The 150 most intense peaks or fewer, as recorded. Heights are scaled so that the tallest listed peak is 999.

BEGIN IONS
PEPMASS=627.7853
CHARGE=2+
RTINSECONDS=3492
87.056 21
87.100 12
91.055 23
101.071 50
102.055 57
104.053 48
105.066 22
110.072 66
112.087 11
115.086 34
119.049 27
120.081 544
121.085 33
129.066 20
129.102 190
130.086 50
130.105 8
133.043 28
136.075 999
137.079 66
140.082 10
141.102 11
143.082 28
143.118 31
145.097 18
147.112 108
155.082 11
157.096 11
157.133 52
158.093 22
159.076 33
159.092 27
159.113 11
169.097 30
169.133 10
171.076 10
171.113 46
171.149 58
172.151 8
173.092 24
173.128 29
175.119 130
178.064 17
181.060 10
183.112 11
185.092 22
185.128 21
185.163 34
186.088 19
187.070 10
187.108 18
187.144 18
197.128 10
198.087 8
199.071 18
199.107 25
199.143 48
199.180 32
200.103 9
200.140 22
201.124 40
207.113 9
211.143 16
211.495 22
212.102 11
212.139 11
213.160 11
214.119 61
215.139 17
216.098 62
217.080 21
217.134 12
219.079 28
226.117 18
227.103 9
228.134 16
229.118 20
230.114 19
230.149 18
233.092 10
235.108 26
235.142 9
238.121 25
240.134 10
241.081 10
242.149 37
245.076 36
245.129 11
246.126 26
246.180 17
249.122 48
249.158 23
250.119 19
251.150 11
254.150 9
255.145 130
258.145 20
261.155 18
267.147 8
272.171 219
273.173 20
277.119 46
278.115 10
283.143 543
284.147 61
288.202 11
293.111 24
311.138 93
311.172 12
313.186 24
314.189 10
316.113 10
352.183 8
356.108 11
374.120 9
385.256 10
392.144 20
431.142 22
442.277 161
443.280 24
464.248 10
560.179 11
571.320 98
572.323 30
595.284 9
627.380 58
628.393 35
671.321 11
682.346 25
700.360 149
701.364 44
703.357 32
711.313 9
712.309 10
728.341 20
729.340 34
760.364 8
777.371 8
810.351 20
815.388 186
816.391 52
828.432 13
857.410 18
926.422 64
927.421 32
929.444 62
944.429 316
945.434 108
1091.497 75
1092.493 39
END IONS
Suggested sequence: YFEDEEGLPR (prob. 99%)
PTMs: none
Intensity explained: 65%
Backbone bonds with an ion: 9 of 9
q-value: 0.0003
Measured neutral mass: 1253.556 Da
Residues the ladder does not order: none
Peak identities: 102.055 [imm. E]; 112.087 [imm. R-NH3]; 120.081 [imm. F]; 121.085 [imm. F M+1]; 136.075 [imm. Y]; 137.079 [imm. Y M+1]; 143.118 [internal GL-CO]; 158.093 [y1-NH3]; 159.076 [internal EG-CO]; 171.113 [internal GL]; 175.119 [y1]; 187.070 [internal EG]; 211.143 [internal LP]; 217.080 [internal ED-CO]; 245.076 [internal ED]; 249.122 [internal FE-CO]; 255.145 [y2-NH3]; 272.171 [y2]; 273.173 [y2 M+1]; 277.119 [internal FE]; 283.143 [a2]; 284.147 [a2 M+1]; 311.138 [b2]; 316.113 [internal EEG]; 356.108 [internal EDE-H2O]; 374.120 [internal EDE]; 385.256 [y3]; 392.144 [internal FED]; 431.142 [internal DEEG]; 442.277 [y4]; 443.280 [y4 M+1]; 571.320 [y5]; 572.323 [y5 M+1]; 682.346 [y6-H2O]; 700.360 [y6]; 701.364 [y6 M+1]; 815.388 [y7]; 816.391 [y7 M+1]; 926.422 [y8-H2O]; 927.421 [y8-H2O M+1]; 944.429 [y8]; 945.434 [y8 M+1]; 1091.497 [y9]; 1092.493 [y9 M+1]

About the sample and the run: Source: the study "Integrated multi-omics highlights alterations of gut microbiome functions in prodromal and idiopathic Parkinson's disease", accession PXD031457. Recorded for this sample: organism: human gut metagenome; material: feces. Protein cleavage by trypsin. Tandem mass spectra were obtained on Q Exactive HF.